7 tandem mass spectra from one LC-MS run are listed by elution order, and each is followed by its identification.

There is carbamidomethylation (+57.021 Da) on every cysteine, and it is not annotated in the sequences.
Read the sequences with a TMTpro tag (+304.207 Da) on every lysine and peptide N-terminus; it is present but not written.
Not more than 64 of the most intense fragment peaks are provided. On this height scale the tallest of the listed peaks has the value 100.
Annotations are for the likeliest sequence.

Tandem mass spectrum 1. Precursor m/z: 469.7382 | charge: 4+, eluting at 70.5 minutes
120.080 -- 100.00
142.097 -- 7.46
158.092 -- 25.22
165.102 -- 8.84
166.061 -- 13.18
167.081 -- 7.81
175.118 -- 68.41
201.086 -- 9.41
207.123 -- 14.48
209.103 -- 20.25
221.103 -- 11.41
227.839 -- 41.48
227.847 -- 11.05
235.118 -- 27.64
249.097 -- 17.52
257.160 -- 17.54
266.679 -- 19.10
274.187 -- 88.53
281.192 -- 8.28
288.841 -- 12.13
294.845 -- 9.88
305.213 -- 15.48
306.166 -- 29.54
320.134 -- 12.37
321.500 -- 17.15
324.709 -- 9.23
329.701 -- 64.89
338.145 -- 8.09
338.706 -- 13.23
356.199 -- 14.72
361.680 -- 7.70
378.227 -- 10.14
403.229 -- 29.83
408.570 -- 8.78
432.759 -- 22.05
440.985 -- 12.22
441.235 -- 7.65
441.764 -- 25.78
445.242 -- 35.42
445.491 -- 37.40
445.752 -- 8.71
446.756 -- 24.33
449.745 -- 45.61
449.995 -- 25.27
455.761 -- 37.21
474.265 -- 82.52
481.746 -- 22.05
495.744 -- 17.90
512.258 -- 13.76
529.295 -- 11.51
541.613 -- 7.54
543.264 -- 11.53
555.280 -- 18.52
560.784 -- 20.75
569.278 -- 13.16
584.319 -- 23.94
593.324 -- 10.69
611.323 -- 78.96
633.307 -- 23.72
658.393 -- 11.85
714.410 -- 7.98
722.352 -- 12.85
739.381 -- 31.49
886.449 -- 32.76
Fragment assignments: 120.08 immonium F; 158.09 y1-NH3; 175.12 y1; 201.09 internal AE; 207.12 internal PH-CO; 209.10 internal HA; 235.12 internal PH; 257.16 y2-NH3; 266.68 b2^2; 274.19 y2; 305.21 cleaved tag; 306.17 y5^2; 320.13 internal HAE-H2O; 329.70 b4-H3PO4^2; 338.15 internal HAE; 361.68 y6-NH3^2; 378.23 b5-H3PO4^2; 403.23 y3; 445.24 precursor-H3PO4^4; 445.49 precursor-H3PO4^4 isotope; 446.76 b6-H3PO4^2; 474.27 y4; 495.74 b6^2; 512.26 y8^2; 560.78 y9^2; 569.28 b7^2; 584.32 b8-H3PO4^2; 611.32 y5; 633.31 b8^2; 658.39 b4-H3PO4; 722.35 y6-NH3; 739.38 y6; 886.45 y7
Ranked matches:
  ARGS[Phospho]PHFQHAEVR (high, 99%)
Calculated monoisotopic mass: 1874.9226 Da
Protein match: Angiomotin-like protein 2 (AMOTL2, Q9Y2J4)
Position in protein: 233-245
Neutral mass: 1874.924 Da

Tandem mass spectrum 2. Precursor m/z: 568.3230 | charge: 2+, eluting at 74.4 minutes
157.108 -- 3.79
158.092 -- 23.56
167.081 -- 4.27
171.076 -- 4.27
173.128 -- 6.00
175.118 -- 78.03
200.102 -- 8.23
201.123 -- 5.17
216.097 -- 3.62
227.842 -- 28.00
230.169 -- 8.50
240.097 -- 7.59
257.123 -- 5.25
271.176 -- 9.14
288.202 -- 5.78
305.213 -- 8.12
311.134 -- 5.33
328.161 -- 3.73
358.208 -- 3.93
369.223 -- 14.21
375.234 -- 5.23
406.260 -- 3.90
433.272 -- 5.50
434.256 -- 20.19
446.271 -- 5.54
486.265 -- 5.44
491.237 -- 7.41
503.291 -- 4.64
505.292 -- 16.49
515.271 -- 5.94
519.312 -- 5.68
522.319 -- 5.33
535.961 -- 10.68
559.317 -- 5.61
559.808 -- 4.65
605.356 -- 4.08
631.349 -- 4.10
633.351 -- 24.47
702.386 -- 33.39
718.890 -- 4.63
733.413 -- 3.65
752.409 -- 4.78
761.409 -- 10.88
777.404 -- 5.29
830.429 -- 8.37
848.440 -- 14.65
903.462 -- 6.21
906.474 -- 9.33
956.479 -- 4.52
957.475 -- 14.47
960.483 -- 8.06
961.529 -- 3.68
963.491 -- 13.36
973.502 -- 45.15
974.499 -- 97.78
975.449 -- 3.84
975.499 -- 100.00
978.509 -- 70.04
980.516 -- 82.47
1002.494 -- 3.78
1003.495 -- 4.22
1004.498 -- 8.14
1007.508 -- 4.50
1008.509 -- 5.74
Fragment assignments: 157.11 y1-H2O; 158.09 y1-NH3; 175.12 y1; 271.18 y2-NH3; 288.20 y2; 305.21 cleaved tag; 328.16 internal AQQ; 358.21 y3-NH3; 375.23 y3; 406.26 a1; 434.26 b1; 486.27 y4-NH3; 503.29 y4; 505.29 b2; 559.32 precursor-H2O^2; 559.81 precursor-NH3^2; 605.36 a3; 631.35 y5; 633.35 b3; 702.39 y6; 733.41 a4; 761.41 b4; 830.43 b5-H2O; 848.44 b5; 961.53 b6
Ranked matches:
  EAQQSLR (high, 99%)
Calculated monoisotopic mass: 1134.6318 Da
Protein match: Threonine--tRNA ligase, mitochondrial (TARS2, Q9BW92)
Position in protein: 631-637
Neutral mass: 1134.631 Da

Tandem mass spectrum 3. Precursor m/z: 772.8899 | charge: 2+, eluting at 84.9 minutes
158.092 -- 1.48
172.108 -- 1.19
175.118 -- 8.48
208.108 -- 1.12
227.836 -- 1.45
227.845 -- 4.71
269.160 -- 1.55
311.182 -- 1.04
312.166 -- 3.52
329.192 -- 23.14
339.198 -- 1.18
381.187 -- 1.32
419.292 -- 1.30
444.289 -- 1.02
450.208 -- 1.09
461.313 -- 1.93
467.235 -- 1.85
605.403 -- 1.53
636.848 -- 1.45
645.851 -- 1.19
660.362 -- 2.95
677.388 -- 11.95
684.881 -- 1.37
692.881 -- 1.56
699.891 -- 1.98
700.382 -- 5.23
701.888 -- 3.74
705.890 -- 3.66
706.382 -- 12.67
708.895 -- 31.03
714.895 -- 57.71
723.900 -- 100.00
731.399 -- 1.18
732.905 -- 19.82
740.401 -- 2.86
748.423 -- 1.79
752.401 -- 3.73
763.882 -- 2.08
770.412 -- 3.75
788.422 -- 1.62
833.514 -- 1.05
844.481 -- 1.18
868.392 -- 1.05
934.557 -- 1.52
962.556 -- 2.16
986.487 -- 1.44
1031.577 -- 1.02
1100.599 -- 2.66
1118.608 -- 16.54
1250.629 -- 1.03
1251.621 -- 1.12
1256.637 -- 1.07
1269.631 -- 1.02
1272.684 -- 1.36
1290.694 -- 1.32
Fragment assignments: 158.09 y1-NH3; 175.12 y1; 311.18 y3-H2O; 312.17 y3-NH3; 329.19 y3; 461.31 b1; 636.85 b10-H3PO4^2; 660.36 b3-NH3; 677.39 b3; 723.90 precursor-H3PO4^2; 731.40 b4-NH3; 748.42 b4; 763.88 precursor-H2O^2; 770.41 y8-H3PO4; 844.48 b5-NH3; 868.39 y8; 934.56 a6; 962.56 b6; 986.49 y10-H3PO4; 1031.58 b7-H2O; 1118.61 b8-H3PO4; 1272.68 b10-H3PO4
Ranked matches:
  RTDALTSS[Phospho]PGR (fairly high, 90%)
  RTDALTS[Phospho]SPGR (very low, 10%)
Positional isomers that this scan does not fully resolve.
Calculated monoisotopic mass: 1543.7680 Da
Protein match: DNA replication licensing factor MCM2 (MCM2, P49736)
Position in protein: 34-44
Neutral mass: 1543.765 Da

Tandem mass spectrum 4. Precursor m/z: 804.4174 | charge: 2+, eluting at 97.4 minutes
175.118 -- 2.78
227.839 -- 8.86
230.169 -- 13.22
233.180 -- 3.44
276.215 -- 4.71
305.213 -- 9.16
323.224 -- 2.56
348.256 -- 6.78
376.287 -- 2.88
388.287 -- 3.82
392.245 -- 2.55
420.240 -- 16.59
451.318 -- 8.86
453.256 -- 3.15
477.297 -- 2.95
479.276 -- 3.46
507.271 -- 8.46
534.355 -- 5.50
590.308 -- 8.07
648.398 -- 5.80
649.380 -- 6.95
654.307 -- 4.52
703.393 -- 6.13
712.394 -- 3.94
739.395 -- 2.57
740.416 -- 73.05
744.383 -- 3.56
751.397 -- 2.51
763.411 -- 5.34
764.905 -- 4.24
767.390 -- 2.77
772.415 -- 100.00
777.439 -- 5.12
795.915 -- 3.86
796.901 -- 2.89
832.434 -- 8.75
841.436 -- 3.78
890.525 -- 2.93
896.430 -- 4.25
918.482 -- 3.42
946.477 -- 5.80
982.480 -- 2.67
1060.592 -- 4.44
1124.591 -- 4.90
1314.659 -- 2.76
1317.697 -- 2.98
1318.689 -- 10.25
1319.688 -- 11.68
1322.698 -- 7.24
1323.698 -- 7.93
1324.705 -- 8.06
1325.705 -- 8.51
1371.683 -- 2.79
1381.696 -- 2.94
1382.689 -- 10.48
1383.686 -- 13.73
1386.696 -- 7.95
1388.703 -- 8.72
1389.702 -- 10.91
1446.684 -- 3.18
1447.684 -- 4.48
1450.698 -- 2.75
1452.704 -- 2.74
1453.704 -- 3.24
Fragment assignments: 305.21 cleaved tag; 392.25 a1; 420.24 b1; 451.32 y1; 479.28 a2; 507.27 b2; 534.36 y2-CH4SO; 590.31 b3-CH4SO; 648.40 y3-CH4SO; 654.31 b3; 703.39 b4-CH4SO; 712.39 y3; 739.40 a4; 767.39 b4; 772.42 precursor-CH4SO^2; 777.44 y4-CH4SO; 832.43 b5-CH4SO; 841.44 y4; 890.53 y5-CH4SO; 896.43 b5; 946.48 b6-CH4SO; 1124.59 y7-CH4SO
Ranked matches:
  DSM[Oxidation]IENM[Oxidation]K (fairly high, 90%)
Calculated monoisotopic mass: 1606.8192 Da
Protein match: General vesicular transport factor p115 (USO1, O60763)
Position in protein: 757-764
Neutral mass: 1606.820 Da

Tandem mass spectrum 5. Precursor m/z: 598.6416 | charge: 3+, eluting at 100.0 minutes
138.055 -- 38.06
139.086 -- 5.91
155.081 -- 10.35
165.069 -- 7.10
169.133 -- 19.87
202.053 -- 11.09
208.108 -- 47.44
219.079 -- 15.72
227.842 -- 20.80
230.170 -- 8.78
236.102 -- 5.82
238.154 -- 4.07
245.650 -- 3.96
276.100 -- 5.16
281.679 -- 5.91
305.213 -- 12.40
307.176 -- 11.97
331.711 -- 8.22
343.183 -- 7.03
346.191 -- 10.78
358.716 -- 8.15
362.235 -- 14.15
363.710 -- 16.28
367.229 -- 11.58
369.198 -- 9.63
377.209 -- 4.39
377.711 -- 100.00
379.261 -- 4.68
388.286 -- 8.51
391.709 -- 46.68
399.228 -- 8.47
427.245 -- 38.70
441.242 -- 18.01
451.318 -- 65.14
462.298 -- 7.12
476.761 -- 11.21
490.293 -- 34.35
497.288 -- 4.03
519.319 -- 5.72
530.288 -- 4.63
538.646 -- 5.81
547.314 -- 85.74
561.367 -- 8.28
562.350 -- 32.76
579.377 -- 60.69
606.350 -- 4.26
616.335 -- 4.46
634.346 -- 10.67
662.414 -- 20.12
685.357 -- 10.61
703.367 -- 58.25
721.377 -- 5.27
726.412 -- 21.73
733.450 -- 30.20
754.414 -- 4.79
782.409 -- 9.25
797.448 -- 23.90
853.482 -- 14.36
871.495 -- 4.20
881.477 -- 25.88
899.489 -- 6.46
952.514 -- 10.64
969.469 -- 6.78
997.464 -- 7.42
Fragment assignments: 219.08 internal AM[Oxidation]; 276.10 internal M[Oxidation]Q; 281.68 y2-NH3^2; 305.21 cleaved tag; 331.71 y3-CH4SO^2; 362.24 b1; 363.71 y3^2; 367.23 y4-CH4SO^2; 399.23 y4^2; 451.32 y1; 462.30 a2; 490.29 b2; 497.29 y6^2; 519.32 a3; 530.29 b3-NH3; 547.31 b3; 561.37 y2-H2O; 562.35 y2-NH3; 579.38 y2; 606.35 a4; 616.34 b4-H2O; 634.35 b4; 662.41 y3-CH4SO; 703.37 b5-H3PO4; 726.41 y3; 733.45 y4-CH4SO; 797.45 y4; 899.49 b7-H3PO4; 969.47 a7; 997.46 b7
Ranked matches:
  GQGSS[Phospho]PVAM[Oxidation]QK (high, 98%)
Calculated monoisotopic mass: 1792.9040 Da
Protein match: Vinculin (VCL, P18206)
Position in protein: 342-352
Neutral mass: 1792.903 Da

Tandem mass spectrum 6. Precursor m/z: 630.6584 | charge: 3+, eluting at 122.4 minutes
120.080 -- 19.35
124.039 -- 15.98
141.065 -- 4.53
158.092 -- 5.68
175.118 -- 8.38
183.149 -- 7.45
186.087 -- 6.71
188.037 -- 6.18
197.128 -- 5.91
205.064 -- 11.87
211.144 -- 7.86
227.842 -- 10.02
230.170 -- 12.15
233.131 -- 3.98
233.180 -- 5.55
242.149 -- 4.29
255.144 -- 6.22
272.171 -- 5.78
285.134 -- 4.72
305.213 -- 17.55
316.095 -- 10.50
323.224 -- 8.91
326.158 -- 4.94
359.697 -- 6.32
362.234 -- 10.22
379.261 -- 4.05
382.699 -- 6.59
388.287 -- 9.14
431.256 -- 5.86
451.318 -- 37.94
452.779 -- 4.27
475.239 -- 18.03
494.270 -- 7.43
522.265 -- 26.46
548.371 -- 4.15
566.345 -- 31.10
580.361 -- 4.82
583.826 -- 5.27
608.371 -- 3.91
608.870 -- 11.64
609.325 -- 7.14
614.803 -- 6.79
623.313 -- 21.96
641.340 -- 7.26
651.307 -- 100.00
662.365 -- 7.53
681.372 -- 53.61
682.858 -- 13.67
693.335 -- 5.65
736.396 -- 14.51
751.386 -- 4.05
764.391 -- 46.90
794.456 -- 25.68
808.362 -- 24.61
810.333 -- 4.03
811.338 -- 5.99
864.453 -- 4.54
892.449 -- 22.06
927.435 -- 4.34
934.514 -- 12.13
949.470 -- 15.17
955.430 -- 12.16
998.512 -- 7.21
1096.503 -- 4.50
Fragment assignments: 158.09 internal QG-CO; 186.09 internal QG; 205.06 internal GM[Oxidation]; 242.15 internal IQ; 305.21 cleaved tag; 362.23 b1; 451.32 y1; 494.27 a2; 522.27 b2; 566.35 y2; 609.33 precursor-CH4SO^3; 623.31 a3; 651.31 b3; 681.37 y3; 736.40 a4; 764.39 b4; 794.46 y4; 864.45 a5; 892.45 b5; 934.51 y6-CH4SO; 949.47 b6; 998.51 y6; 1096.50 b7
Ranked matches:
  GCEIQGM[Oxidation]LDDK (high, 99%)
Calculated monoisotopic mass: 1888.9520 Da
Protein match: RNA helicase aquarius (AQR, O60306)
Position in protein: 594-604
Neutral mass: 1888.953 Da

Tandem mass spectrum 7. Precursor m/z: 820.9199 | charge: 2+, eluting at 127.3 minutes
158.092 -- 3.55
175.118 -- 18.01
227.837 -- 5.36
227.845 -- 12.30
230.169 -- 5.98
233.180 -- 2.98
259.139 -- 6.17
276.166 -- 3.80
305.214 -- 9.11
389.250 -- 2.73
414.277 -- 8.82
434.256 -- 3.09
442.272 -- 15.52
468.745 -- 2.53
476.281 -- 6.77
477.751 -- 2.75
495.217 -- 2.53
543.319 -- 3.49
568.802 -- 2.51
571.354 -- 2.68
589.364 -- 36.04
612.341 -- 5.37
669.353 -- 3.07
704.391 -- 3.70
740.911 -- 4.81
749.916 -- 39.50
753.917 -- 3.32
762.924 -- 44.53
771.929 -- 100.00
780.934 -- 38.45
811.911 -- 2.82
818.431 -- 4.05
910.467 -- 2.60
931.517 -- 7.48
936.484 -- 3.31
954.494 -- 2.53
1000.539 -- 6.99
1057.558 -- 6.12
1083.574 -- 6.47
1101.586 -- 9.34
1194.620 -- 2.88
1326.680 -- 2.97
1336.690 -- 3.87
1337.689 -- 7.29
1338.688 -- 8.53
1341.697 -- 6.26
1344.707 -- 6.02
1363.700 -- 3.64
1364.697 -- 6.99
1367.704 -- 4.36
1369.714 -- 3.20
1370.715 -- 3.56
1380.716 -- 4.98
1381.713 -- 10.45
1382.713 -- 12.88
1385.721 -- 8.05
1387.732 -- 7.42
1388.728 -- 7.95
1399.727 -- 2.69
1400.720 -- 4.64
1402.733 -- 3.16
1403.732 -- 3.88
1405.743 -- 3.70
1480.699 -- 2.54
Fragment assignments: 158.09 y1-NH3; 175.12 y1; 259.14 y2-NH3; 276.17 y2; 305.21 cleaved tag; 389.25 y3; 414.28 a1; 442.27 b1; 476.28 y4; 477.75 b6-H3PO4^2; 543.32 b2; 571.35 y5-H2O; 589.36 y5; 612.34 b3-H3PO4; 704.39 y6; 771.93 precursor-H3PO4^2; 811.91 precursor-H2O^2; 818.43 y7; 931.52 y8; 954.49 b6-H3PO4; 1000.54 y9-H3PO4; 1101.59 y10-H3PO4
Ranked matches:
  HTS[Phospho]LNDLSLTR (high, 99%)
Calculated monoisotopic mass: 1639.8255 Da
Protein match: Janus kinase and microtubule-interacting protein 1 (JAKMIP1, Q96N16)
Position in protein: 380-390
Neutral mass: 1639.825 Da

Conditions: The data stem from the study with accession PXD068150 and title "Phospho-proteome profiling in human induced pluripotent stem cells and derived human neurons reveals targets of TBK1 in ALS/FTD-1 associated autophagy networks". Organism(s): Homo sapiens. The peptides come from proteins digested with trypsin. The spectra were recorded with HCD fragmentation.